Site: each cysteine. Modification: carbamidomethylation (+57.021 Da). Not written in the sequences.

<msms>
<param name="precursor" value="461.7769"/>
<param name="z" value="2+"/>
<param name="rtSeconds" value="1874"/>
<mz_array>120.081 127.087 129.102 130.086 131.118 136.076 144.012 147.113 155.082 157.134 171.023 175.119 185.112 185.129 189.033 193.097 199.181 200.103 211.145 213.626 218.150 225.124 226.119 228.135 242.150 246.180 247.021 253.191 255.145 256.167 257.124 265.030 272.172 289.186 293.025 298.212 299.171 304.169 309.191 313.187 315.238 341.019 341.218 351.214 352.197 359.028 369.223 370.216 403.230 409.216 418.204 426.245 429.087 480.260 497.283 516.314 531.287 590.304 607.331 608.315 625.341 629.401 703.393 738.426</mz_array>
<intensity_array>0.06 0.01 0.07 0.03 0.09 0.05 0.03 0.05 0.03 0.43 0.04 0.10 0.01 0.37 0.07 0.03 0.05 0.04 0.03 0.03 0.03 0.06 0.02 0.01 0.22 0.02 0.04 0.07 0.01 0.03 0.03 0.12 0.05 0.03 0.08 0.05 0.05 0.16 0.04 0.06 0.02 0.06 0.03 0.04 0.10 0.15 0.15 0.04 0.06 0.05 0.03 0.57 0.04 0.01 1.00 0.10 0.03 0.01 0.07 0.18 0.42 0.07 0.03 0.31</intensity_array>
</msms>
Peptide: ALLQAGPPR (near certain)
Formula: C41H71N13O11 | Monoisotopic mass: 921.5396 Da | Matched intensity: 67% | Cleavages seen: 7 of 8 | From protein: U5 small nuclear ribonucleoprotein 40 kDa protein (SNRNP40, Q96DI7) | Position in protein: 43-51 | Observed mass: 921.539 Da | Order taken from the database: A1-L2
Peak assignments: 175.119 (y1), 272.172 (y2), 369.223 (y3), 426.245 (y4), 213.626 (y4++), 497.283 (y5), 625.341 (y6), 738.426 (y7), 185.129 (b2), 298.212 (b3), 255.145 (y2-NH3), 351.214 (y3-H2O), 352.197 (y3-NH3), 409.216 (y4-NH3), 480.260 (y5-NH3), 608.315 (y6-NH3), 157.134 (a2), 127.087 (internal-GP-CO), 155.082 (internal-GP), 200.103 (internal-QA), 226.119 (internal-AGP), 242.150 (internal-LQ), 257.124 (internal-QAG), 313.187 (internal-LQA)

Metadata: This sample is of Homo sapiens origin. The fragmentation method was HCD.